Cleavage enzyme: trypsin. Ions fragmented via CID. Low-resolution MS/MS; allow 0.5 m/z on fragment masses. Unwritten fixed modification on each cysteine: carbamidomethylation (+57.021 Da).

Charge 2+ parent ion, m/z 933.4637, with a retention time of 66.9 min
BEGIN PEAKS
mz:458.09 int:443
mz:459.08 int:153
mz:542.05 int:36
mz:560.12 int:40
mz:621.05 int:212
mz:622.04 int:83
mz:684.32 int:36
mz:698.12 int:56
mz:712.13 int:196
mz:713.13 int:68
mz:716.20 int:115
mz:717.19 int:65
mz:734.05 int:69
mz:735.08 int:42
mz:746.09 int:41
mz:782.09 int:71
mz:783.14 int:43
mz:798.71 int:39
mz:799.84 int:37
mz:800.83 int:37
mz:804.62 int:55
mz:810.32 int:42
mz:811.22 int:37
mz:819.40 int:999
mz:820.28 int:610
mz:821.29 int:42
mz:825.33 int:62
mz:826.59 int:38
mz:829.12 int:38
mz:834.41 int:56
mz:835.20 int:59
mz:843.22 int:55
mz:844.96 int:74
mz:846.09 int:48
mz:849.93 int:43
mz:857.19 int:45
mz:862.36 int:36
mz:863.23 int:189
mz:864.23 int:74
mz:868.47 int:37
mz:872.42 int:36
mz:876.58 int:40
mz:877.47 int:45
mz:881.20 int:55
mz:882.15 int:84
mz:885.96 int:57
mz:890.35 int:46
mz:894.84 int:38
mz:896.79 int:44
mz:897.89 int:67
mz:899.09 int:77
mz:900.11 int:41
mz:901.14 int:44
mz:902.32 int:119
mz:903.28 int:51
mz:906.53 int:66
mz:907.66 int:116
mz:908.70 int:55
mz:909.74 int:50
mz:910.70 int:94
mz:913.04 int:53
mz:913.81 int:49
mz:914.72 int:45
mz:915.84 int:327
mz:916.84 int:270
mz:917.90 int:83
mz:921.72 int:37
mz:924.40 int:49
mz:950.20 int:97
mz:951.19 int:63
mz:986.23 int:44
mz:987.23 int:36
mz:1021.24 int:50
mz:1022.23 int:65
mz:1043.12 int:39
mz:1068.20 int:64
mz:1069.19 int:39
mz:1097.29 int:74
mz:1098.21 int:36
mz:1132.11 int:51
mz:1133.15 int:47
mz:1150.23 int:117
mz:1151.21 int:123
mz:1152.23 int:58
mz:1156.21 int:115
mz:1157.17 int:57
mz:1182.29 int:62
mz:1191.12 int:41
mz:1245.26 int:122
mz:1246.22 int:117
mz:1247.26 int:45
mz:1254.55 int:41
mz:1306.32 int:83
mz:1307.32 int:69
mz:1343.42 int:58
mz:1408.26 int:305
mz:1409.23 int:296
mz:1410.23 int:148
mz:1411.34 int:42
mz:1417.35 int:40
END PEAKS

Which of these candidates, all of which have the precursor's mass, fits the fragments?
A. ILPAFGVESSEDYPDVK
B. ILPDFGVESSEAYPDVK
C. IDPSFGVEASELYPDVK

IDPSFGVEASELYPDVK, option C. b and y ions that find a matching peak: 9 for A, 8 for B and 17 for C.

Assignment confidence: 99%
Identified fragments:
y4: 458.09
y4 iso1: 459.08
b5-H2O: 542.05
b5: 560.12
y5: 621.05
y5 iso1: 622.04
b7-H2O: 698.12
b7: 716.20
y6: 734.05
y6 iso1: 735.08
y15^2: 819.40
y7: 863.23
y7 iso1: 864.23
y8: 950.20
y8 iso1: 951.19
y9: 1021.24
y10: 1150.23
b12: 1245.26
b12 iso1: 1246.22
y12: 1306.32
y12 iso1: 1307.32
b13: 1408.26
b13 iso1: 1409.23